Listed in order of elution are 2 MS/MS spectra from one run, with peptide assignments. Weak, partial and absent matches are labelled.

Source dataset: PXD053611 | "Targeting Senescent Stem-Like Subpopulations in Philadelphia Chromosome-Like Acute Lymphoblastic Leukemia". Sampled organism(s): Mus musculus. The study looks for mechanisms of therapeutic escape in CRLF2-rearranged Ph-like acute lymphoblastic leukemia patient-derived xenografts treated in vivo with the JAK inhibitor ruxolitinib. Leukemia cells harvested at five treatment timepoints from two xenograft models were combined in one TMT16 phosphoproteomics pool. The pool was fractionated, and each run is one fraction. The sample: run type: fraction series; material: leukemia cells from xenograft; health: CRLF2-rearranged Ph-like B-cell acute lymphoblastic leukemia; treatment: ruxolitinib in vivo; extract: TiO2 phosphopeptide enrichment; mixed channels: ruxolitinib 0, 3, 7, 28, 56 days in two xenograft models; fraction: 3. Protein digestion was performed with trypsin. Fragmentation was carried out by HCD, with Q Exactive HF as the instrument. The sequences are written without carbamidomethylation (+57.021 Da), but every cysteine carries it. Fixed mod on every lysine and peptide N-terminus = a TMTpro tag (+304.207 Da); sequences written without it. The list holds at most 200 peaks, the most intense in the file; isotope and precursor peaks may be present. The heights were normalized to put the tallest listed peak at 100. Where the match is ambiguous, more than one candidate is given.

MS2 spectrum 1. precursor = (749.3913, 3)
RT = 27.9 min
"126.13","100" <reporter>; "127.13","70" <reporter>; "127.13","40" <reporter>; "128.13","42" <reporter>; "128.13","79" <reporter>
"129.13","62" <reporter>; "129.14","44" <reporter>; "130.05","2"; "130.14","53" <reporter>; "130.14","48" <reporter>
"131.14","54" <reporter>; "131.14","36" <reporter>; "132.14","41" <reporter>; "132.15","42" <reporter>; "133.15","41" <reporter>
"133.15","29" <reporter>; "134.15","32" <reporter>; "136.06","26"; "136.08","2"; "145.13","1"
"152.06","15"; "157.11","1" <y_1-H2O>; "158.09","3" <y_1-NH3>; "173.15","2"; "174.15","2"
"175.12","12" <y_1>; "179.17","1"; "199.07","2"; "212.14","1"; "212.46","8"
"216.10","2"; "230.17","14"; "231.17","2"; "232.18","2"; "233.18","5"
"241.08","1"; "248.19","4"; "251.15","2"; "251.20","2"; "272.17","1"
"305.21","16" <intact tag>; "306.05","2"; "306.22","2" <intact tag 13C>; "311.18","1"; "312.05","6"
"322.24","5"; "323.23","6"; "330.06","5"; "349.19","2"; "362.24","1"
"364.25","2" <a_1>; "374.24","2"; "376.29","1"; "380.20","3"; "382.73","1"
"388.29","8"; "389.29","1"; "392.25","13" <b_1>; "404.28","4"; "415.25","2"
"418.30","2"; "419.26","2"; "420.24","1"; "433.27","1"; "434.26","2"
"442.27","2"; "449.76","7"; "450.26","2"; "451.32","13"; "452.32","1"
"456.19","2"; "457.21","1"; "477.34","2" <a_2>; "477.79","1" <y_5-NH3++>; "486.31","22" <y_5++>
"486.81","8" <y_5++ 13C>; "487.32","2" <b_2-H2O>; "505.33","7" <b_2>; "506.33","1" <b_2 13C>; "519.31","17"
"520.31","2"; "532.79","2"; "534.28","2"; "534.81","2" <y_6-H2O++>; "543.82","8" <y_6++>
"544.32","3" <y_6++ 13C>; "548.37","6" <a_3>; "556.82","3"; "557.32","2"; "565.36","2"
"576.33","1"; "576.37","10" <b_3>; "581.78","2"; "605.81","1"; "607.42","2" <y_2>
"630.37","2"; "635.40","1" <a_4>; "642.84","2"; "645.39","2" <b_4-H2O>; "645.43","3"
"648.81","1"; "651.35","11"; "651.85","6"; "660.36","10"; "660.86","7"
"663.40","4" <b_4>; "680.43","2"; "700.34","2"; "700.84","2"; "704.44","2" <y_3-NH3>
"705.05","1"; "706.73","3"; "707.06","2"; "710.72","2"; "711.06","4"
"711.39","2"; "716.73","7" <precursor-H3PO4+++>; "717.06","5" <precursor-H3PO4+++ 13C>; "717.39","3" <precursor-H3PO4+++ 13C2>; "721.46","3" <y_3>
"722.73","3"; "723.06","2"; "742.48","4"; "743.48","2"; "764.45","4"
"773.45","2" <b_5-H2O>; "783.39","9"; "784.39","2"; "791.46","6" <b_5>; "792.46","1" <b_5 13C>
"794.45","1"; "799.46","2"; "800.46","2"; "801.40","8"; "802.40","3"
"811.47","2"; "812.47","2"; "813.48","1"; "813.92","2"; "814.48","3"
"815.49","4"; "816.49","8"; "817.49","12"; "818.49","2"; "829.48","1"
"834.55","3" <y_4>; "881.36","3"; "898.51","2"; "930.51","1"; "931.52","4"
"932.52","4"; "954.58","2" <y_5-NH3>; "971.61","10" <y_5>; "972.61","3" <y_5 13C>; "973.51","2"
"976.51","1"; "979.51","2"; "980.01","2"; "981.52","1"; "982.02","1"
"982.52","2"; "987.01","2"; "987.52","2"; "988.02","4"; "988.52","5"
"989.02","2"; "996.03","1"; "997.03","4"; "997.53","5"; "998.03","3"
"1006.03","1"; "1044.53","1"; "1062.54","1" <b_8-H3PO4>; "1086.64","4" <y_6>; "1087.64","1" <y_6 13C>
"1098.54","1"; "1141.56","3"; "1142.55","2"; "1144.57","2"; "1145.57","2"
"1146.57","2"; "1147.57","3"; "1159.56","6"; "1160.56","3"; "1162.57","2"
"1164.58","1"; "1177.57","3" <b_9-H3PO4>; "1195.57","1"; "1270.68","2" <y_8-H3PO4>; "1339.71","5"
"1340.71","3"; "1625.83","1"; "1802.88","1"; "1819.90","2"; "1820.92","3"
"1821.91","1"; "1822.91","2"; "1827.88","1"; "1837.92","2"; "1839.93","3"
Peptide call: SLASQSS[Phospho]DDHLNKR (0.60); alternatively SLASQS[Phospho]SDDHLNKR (0.30)

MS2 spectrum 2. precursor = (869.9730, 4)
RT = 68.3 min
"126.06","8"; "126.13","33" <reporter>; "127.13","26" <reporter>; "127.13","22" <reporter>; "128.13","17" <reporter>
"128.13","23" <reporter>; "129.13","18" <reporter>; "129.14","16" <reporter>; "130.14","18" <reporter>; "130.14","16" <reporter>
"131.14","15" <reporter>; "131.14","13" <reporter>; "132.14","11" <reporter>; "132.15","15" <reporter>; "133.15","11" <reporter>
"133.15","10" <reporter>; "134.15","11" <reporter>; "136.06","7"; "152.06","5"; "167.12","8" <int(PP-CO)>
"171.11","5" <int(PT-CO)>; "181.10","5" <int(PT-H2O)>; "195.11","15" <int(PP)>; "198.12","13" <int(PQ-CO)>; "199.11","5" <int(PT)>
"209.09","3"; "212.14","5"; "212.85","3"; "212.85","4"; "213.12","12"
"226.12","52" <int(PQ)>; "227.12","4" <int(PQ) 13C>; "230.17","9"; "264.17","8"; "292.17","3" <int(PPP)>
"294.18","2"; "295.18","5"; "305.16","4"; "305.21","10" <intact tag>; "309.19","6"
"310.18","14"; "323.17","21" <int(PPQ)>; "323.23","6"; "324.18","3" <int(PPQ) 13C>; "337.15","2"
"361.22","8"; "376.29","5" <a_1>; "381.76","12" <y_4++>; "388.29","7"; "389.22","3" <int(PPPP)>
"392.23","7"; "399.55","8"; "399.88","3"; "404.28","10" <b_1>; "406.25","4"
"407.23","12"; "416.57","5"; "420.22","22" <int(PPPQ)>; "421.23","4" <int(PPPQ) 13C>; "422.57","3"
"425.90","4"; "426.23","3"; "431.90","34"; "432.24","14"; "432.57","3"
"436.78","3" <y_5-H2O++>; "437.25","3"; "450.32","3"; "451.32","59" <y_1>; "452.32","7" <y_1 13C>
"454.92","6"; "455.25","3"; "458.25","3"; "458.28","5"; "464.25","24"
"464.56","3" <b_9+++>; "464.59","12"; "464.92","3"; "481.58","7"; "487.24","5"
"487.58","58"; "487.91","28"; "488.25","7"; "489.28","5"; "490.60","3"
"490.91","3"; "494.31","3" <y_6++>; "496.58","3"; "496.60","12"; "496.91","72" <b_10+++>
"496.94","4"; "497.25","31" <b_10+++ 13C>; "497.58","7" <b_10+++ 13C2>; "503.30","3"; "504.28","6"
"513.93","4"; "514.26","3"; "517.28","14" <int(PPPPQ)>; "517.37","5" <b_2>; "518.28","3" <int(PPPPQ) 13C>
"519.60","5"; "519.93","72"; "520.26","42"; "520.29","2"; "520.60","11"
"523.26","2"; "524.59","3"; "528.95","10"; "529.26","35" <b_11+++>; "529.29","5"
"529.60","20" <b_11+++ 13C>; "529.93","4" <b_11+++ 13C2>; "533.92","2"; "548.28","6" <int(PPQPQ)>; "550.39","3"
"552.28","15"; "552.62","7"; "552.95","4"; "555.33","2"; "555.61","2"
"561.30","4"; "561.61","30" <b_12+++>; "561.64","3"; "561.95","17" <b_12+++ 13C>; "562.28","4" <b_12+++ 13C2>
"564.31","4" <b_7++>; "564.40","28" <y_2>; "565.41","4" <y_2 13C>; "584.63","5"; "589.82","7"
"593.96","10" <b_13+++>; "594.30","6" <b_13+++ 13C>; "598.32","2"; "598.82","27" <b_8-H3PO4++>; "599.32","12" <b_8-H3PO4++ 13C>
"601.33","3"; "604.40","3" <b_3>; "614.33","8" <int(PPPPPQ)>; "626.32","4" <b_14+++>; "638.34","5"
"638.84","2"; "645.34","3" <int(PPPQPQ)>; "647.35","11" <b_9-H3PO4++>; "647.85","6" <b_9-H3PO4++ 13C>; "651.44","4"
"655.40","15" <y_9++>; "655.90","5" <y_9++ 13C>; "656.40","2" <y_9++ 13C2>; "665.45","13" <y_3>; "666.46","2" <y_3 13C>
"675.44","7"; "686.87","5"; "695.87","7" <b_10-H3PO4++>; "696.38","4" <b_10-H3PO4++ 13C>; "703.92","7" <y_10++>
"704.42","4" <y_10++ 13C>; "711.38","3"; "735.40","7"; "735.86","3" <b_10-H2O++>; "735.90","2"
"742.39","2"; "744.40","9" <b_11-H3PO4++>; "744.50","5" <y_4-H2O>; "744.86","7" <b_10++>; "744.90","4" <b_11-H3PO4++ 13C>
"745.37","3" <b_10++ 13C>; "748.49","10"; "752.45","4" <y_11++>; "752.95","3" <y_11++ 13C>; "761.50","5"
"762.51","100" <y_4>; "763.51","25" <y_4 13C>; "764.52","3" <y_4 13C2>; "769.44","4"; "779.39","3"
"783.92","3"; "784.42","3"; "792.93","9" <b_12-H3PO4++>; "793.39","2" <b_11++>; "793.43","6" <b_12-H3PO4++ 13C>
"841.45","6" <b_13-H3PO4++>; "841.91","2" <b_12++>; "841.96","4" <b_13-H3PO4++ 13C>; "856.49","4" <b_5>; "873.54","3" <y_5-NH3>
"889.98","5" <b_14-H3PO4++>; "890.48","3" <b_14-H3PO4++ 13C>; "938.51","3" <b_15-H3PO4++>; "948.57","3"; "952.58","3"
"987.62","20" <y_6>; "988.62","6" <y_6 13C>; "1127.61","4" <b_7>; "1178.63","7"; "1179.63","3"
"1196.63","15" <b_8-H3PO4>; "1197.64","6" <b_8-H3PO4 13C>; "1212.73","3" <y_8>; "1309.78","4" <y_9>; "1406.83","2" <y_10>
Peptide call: VISHDRDS[Phospho]PPPPPPPPPPPQPQPTLK (0.99)
Protein match: Protein virilizer homolog (Virma, A2AIV2); Order not shown by the fragments: H4-D5, R6-D7, S8-P9, P19-Q20, P21-Q22